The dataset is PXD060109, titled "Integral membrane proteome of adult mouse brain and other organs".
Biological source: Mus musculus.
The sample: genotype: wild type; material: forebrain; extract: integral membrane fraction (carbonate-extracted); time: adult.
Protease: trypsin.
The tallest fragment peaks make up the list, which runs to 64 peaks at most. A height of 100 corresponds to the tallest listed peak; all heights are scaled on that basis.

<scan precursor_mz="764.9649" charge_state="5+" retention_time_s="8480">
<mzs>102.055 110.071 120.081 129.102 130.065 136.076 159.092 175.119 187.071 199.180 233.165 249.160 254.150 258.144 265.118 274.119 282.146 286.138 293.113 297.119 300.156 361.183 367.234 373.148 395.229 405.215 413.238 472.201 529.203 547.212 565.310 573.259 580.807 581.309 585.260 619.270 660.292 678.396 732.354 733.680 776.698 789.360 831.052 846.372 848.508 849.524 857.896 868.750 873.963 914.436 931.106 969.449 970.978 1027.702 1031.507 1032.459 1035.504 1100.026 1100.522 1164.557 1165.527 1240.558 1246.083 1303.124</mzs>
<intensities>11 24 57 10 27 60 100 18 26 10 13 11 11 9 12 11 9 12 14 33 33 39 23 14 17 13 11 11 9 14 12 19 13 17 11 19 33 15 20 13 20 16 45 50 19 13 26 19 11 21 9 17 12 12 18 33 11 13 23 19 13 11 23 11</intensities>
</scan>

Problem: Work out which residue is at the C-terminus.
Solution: It is arginine (R).

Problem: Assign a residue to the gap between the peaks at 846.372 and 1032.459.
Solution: Subtraction gives 186.087, which matches the residue mass of tryptophan (W) (186.079).

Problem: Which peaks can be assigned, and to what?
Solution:
102.055 a1
110.071 imm H
120.081 imm F
136.076 imm Y
159.092 imm W
175.119 y1
187.071 b2
265.118 int(YE-CO)
274.119 int(WS)
282.146 b3-H2O
286.138 int(N[Deamidated]GI)
293.113 int(YE)
300.156 b3
361.183 y3
373.148 int(ADW)
395.229 b4-H2O
413.238 b4
573.259 y5
585.260 y9++
660.292 y6
732.354 b7
733.680 y18+++
776.698 y19+++
789.360 y13++
831.052 y20+++
846.372 y7
857.896 y14++
868.750 y21+++
914.436 y15++
970.978 y16++
1031.507 b10
1032.459 y8
1035.504 y17++
1100.026 y18++
1100.522 y18++ iso1
1164.557 y19++
1240.558 y10
1246.083 y20++

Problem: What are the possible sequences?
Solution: EGIIFN[Deamidated]GIADWLYEEELLHSHIAHWWSPDGER
Reliability: 0.95
Close rivals: none

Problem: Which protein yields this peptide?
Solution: Inactive dipeptidyl peptidase 10 (Dpp10, Q6NXK7), residues 220 to 251.

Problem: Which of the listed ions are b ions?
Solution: b2, b3, b4, b7 and b10.

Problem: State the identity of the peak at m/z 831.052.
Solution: m/z 831.052 is assigned as y20+++, that is, the last 20 residues (YEEELLHSHIAHWWSPDGER), charge 3+.

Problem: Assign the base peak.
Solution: m/z: 159.092 | Ion: imm W | Description: the immonium ion of tryptophan